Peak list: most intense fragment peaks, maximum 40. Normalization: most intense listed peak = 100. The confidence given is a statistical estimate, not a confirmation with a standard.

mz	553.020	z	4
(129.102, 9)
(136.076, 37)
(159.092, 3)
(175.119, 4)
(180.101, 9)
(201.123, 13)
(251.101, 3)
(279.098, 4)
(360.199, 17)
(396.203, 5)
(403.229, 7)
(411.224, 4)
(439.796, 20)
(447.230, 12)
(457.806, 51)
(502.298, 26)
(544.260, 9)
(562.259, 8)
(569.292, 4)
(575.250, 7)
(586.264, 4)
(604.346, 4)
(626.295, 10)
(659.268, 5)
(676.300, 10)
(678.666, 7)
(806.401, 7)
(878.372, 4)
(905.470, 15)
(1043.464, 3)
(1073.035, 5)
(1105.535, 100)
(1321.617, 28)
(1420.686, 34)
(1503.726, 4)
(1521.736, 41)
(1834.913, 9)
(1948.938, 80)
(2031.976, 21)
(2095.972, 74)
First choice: unassigned
Precursor neutral mass: 2208.051 Da

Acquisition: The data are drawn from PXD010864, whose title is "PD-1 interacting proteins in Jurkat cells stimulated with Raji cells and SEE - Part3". The sample originates from Homo sapiens. Digestion enzyme: trypsin. Mass spectrometer: Orbitrap Fusion Lumos. These are deconvoluted peaks, so an ion of higher charge, the precursor included, can appear at its 1+ m/z.